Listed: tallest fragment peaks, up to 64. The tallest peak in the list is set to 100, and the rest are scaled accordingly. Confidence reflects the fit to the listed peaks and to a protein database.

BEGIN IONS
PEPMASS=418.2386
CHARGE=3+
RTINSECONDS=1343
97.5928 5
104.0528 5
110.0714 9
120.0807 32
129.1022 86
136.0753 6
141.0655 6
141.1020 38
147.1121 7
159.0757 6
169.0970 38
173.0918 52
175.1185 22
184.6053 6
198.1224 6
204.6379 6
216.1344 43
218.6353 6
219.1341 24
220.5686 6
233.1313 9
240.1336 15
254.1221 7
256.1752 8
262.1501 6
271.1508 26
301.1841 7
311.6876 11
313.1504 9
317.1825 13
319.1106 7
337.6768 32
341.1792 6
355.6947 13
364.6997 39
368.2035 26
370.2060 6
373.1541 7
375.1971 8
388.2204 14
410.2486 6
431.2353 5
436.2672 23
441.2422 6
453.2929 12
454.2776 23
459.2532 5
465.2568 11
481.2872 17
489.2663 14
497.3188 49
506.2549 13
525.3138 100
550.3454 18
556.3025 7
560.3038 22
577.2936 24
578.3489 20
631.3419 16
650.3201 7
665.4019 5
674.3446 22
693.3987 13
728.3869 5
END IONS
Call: RVPTAPAATSKPG - 99%
Formula: C54H93N17O17
Error: +0.3 ppm
Matched intensity: 43%
Cleavages seen: 9 of 12
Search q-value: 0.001
Source protein: G2/mitotic-specific cyclin-B1 (CCNB1, P14635)
Location: 26-38
Taxon: Homo sapiens
Cleavage: one end was not made by the enzyme
Peak identities: y2 = 173.0918; y3 = 301.1841; y4 = 388.2204; y5 = 489.2663; y6 = 560.3038; y7 = 631.3419; y8 = 728.3869; y8++ = 364.6997; b2 = 256.1752; b4 = 454.2776; b5 = 525.3138; b6++ = 311.6876; b7 = 693.3987; y4-H2O = 370.2060; y8-H2O++ = 355.6947; b2-NH3++ = 120.0807; b4-H2O = 436.2672; b4-H2O++ = 218.6353; a5 = 497.3188; internal APA = 240.1336; internal TSK = 317.1825; internal TAPA = 341.1792

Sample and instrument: The sample was taken from Homo sapiens. Enzyme used for proteolysis: trypsin. Acquisition details: instrument Q Exactive HF-X, fragmentation HCD.